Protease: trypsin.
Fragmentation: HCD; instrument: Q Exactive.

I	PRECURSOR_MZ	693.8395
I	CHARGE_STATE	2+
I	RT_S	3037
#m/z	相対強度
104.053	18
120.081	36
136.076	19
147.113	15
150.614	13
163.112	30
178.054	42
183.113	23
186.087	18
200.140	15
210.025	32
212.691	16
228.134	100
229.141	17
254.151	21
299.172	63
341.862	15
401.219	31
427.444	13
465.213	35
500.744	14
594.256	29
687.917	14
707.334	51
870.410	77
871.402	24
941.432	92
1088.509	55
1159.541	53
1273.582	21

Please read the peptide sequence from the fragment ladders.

The precursor, m/z 693.8395 with charge state 2+, has neutral mass 1385.664 Da.

Stepping through the y ions from the C-terminus, beginning from water plus a proton (19.018):
y1 147.113: +128.095 = K
y 465.213: +318.100 = unidentified residues
y 594.256: +129.043 = E
y 707.334: +113.078 = L/I
y 870.410: +163.076 = Y
y 941.432: +71.022 = A
y 1088.509: +147.077 = F
y 1159.541: +71.032 = A
y 1273.582: +114.041 = N
From the final y ion to the whole peptide (MH+): 113.09 = L/I

b fragments, read from the N-terminus, starting with one proton (1.007):
b2 228.134: +227.127 = a gap that fits A + R, or L/I + N, or Q + V (order open)
b3 299.172: +71.038 = A

These singly charged ions give only part of the sequence: LNAFAYLE(318.100 Da)K. L is written for L/I.

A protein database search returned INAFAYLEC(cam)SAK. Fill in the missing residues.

C(cam)SA weighs 318.100, for the gap of 318.100.
Its calculated mass is 1385.665 Da, and the precursor gives 1385.664.

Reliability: very strong, 99%
Interpreted peaks:
b2	228.134
y8	941.432
y7	870.410
b3	299.172
y9	1088.509
y10	1159.541
y6	707.334
immonium F	120.081
y4	465.213
y5	594.256
y11	1273.582
immonium Y	136.076
internal NA	186.087
a2	200.140
y1	147.113